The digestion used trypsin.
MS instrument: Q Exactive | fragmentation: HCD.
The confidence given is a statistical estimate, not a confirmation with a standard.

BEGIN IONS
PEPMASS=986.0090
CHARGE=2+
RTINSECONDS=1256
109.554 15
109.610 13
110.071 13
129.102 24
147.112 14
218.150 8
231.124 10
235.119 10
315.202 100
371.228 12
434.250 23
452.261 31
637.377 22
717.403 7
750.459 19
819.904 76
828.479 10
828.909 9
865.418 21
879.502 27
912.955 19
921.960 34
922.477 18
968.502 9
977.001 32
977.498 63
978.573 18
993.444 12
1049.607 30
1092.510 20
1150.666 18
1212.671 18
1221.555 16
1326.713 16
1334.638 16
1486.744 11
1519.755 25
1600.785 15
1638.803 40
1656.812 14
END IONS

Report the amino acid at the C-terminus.
Lysine, K.

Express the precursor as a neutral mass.
1970.003 Da, which is the difference m/z − 1.00728 multiplied by 2.

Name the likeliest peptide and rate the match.
KLENC[+57.0215]NYAVELGKHPAK
Reliability: 0.99

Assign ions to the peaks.
110.071 = imm. H; 129.102 = y1-H2O; 147.112 = y1; 218.150 = y2; 235.119 = internal HP; 315.202 = y3; 371.228 = b3; 434.250 = y4-H2O; 452.261 = y4; 637.377 = y6; 750.459 = y7; 819.904 = b14-H2O(2+); 828.909 = b14(2+); 865.418 = y15(2+); 879.502 = y8; 912.955 = b16(2+); 921.960 = y16(2+); 977.001 = precursor-H2O(2+); 977.498 = precursor-NH3(2+); 978.573 = y9; 993.444 = b8; 1049.607 = y10; 1092.510 = b9; 1212.671 = y11; 1221.555 = b10; 1326.713 = y12; 1334.638 = b11; 1486.744 = y13; 1519.755 = b13; 1600.785 = y14; 1638.803 = b14-H2O; 1656.812 = b14

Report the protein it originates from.
Plastin-3 (PLS3, P13797), residues 459 to 475.

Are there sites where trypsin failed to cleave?
2, C-terminal to K1 and K13.